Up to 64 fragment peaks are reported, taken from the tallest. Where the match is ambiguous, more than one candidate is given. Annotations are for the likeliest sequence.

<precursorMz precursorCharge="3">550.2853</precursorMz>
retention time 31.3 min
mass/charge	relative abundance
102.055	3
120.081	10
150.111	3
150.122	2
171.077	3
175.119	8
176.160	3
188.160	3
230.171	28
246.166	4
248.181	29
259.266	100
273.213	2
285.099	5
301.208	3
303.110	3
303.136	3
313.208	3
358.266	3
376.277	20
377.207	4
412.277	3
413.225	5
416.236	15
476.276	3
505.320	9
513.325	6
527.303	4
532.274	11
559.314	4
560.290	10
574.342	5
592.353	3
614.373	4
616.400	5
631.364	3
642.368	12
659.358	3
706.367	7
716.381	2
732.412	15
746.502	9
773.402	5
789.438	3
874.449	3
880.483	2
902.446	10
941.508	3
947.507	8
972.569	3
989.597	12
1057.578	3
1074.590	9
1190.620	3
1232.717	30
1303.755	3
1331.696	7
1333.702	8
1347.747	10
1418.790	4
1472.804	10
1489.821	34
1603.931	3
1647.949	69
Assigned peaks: intact tag = 230.171; y1 = 376.277; y5-CH4SO = 732.412; b4-CH4SO = 642.368; imm(F) = 120.081; y2 = 505.320; b4 = 706.367; b3-CH4SO = 513.325; y3-H2O = 574.342; b3-H2O = 559.314; b1 = 377.207; b2-CH4SO = 412.277; y3 = 592.353; imm(E) = 102.055; b5-CH4SO = 789.438; b2 = 476.276; y1-H2O = 358.266
Proposed peptides:
1) (+229.16)-M(+15.99)VTEFGM(+15.99)SEK(+229.16) (prob. 90%)
Modifications: a TMT 6/10/11-plex tag on the N-terminus, oxidation on M1, oxidation on M7 and a TMT 6/10/11-plex tag on K10 | Calculated monoisotopic mass: 1647.8254 Da | Explained intensity: 22% | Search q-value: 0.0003 | Protein match: ATP-dependent zinc metalloprotease FtsH (ftsH, P37476) | Taxon: Bacillus subtilis | Neutral mass: 1647.834 Da

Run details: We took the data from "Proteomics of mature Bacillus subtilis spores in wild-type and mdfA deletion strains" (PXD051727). The sample derives from Bacillus subtilis PY79. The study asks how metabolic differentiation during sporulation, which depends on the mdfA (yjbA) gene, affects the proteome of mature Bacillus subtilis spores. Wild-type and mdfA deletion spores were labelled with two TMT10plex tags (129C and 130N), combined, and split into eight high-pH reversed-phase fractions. Conditions of this sample: strain: PY79; material: mature spores; extract: high pH reversed-phase peptide fraction; fraction: 4. The digest was prepared with trypsin. The data come from Orbitrap Fusion.